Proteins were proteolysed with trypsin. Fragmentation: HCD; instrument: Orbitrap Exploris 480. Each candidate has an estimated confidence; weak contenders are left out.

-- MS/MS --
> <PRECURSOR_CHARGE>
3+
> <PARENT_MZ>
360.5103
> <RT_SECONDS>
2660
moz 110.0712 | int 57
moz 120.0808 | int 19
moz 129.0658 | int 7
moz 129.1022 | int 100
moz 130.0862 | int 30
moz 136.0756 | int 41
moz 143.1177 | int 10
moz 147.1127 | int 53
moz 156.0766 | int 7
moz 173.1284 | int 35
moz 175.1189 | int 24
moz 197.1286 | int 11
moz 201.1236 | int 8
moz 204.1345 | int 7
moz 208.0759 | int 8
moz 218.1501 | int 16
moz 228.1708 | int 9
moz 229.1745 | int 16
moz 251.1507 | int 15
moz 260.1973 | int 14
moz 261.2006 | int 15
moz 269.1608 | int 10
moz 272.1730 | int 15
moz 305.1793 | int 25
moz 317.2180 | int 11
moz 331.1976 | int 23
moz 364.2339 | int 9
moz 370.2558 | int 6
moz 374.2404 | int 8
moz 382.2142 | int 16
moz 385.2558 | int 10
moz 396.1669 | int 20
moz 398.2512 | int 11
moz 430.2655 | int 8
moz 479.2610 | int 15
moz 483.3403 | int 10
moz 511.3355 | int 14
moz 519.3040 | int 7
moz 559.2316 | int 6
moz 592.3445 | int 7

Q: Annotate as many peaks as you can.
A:
| m/z | ion |
|---|---|
| 110.0712 | imm(H) |
| 120.0808 | imm(F) |
| 129.1022 | y1-H2O |
| 130.0862 | y1-NH3 |
| 136.0756 | imm(Y) |
| 147.1127 | y1 |
| 260.1973 | y2 |
| 317.2180 | y3 |
| 374.2404 | y4 |
| 396.1669 | b3-H2O |
| 559.2316 | b4-H2O |

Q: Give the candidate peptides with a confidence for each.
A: EFHYEGGIK [firm]

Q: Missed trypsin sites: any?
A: None were missed.

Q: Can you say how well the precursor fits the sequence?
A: The computed m/z is 360.5101; the error is therefore +0.7 ppm.

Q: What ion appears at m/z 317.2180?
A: Identity of m/z 317.2180: y3 - the last 3 residues (GIK), charge 1+.

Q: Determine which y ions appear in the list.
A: y1, y2, y3 and y4.